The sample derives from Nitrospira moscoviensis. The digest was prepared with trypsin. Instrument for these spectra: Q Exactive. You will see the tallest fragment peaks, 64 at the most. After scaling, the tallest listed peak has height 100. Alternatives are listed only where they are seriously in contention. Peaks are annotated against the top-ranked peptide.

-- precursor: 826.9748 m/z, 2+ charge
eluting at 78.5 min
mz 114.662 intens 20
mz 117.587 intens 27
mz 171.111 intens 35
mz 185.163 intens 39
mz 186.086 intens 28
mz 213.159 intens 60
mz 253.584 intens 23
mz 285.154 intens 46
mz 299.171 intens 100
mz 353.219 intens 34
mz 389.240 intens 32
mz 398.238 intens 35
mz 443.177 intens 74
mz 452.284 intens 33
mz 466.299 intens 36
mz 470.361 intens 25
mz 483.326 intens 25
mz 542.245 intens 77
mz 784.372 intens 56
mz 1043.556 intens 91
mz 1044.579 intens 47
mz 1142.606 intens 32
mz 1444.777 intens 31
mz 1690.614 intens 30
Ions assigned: 389.24 (y3 +EIK); 1043.56 (y9); 171.11 (b2 +LG); 299.17 (b3 +Q); 398.24 (b4 +V); 285.15 (internal GQV); 443.18 (internal PTED); 542.25 (internal PTEDV)
Peptide candidates:
1) LGQVLVPTEDVIEIK, strong, 90%
Modified residues: none | Molecular formula: C75H129N17O24 | Calculated mass: 1651.9396 Da | Error: -2.8 ppm | Protein: Transcription termination/antitermination protein NusG (nusG, A0A0K2G9J3) | Observed mass: 1651.935 Da